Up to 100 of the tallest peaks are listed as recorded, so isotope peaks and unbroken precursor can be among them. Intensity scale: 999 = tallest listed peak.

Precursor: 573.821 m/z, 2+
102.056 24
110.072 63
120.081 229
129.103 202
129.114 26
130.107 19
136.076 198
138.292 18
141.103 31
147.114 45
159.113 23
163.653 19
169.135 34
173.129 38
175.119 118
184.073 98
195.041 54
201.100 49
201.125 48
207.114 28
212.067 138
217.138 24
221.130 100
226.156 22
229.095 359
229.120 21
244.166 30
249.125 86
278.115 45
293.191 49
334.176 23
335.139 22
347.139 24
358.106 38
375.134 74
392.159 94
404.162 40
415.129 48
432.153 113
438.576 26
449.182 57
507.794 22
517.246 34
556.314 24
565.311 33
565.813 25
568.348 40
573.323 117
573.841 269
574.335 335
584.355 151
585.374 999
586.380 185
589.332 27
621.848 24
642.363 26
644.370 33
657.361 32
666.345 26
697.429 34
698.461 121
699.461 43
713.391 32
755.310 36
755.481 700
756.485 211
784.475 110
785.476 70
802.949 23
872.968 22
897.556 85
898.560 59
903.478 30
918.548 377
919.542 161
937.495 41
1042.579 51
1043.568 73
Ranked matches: {"NNYGLPSLLR": 0.99}
Molecular formula: C51H83N15O15
Bond coverage: 5 of 9
Source protein: UPF0272 protein DICTH 1434 (DEACI_2547, A0A8S0XXN3)
Precursor neutral mass: 1145.627 Da
Assigned peaks: 129.114: Imm-R, 136.076: Imm-Y, 173.129: int SL-CO, 175.119: y1, 201.100: a2, 201.125: int SL, 212.067: b2-NH3, 229.095: b2, 278.115: int NY, 293.191: y5++, 334.176: int YGL, 335.139: int NYG, 375.134: b3-NH3, 392.159: b3, 432.153: b4-NH3, 449.182: b4, 507.794: y9-H2O++, 565.311: precursor-NH3++, 565.813: precursor-NH3++ 13C, 568.348: y5-NH3, 585.374: y5, 586.380: y5 13C, 698.461: y6, 699.461: y6 13C, 755.481: y7, 756.485: y7 13C, 918.548: y8

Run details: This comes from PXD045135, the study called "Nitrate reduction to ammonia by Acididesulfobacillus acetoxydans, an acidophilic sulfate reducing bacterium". Source species: Acididesulfobacillus acetoxydans. Sample details: strain: DSM 29876; material: cells; medium: anoxic basal medium with glycerol and yeast extract; time: mid-exponential phase; treatment: sulfate as electron acceptor (20 mM sulfate). Protease used: trypsin. Fragmentation by HCD; spectra measured on Orbitrap Exploris 480.